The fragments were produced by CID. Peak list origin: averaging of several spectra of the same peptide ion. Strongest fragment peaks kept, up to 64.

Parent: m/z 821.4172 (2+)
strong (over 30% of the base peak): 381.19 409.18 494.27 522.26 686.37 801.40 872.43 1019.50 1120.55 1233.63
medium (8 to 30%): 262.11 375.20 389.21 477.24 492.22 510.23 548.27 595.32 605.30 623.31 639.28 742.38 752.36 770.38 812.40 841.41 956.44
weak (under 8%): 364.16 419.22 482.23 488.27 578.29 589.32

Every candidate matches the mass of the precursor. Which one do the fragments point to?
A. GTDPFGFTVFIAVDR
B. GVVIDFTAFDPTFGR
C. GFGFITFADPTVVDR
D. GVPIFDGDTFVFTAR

Choose C, GFGFITFADPTVVDR. Matched b and y ions: 2 for A, 0 for B, 16 for C and 3 for D.

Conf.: confident, 99%
What each peak is:
b3 262.11
a4 381.19
y3 389.21
b4 409.18
GFIT internal 419.22
y4 488.27
a5 494.27
b5 522.26
y5 589.32
a6 595.32
b6-H2O 605.30
b6 623.31
y6 686.37
a7 742.38
b7-H2O 752.36
b7 770.38
y7 801.40
parent-H2O++ 812.40
b8 841.41
y8 872.43
b9 956.44
y9 1019.50
y10 1120.55
y11 1233.63